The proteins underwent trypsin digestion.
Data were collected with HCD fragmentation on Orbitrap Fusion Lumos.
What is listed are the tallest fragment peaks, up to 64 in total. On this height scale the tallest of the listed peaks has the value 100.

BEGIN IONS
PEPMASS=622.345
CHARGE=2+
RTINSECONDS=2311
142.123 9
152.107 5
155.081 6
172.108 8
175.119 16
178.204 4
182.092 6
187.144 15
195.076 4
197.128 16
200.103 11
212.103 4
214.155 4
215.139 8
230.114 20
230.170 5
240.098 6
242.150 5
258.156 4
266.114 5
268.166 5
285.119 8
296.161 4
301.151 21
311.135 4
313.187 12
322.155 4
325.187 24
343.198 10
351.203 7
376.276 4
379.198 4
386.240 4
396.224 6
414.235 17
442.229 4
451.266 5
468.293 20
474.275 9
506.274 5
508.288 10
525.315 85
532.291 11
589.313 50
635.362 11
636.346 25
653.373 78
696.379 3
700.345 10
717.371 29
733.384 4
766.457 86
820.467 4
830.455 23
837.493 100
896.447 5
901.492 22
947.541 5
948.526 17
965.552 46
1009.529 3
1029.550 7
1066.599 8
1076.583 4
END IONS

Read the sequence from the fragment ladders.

The precursor is at m/z 622.345, its charge is 2+, and its neutral mass is 1242.675 Da.

y series, read from the C-terminus, beginning at water plus a proton (19.018):
y1 175.119: +156.101 = R
y2 322.155: +147.036 = M(+15.99)
y4 532.291: +210.136 = possibly L/I + P
y5 589.313: +57.022 = G
y6 717.371: +128.058 = Q
y7 830.455: +113.084 = L/I
y8 901.492: +71.037 = A
y9 1029.550: +128.058 = Q
The last y ion falls 214.13 short of MH+, which corresponds to possibly L/I + T

b ladder as read from the N-terminus, with a proton (1.007) as the base:
b2 215.139: +214.132 = possibly L/I + T
b3 343.198: +128.059 = Q
b4 414.235: +71.037 = A

These singly charged ions give only part of the sequence: <214.132>QALQG<210.136>M(+15.99)R. Mass does not tell L from I, so L stands for either.

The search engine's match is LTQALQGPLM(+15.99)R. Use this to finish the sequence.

214.132: LT, 214.132 by calculation
210.136: PL, 210.137 by calculation
Its calculated mass is 1242.675 Da, and the precursor gives 1242.675.

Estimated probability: 99%
Explained peaks: 837.49: y_8-CH4SO; 766.46: y_7-CH4SO; 525.32: y_5-CH4SO; 653.37: y_6-CH4SO; 589.31: y_5; 965.55: y_9-CH4SO; 717.37: y_6; 325.19: b_3-H2O; 830.46: y_7; 901.49: y_8; 301.15: internal TQA; 468.29: y_4-CH4SO; 414.24: b_4; 197.13: b_2-H2O; 175.12: y_1; 187.14: a_2; 313.19: internal QAL; 532.29: y_4; 343.20: b_3; 700.35: y_6-NH3; 1066.60: y_10-CH4SO; 215.14: b_2; 1029.55: y_9; 396.22: b_4-H2O; 268.17: internal GPL; 386.24: a_4; 258.16: y_2-CH4SO; 322.16: y_2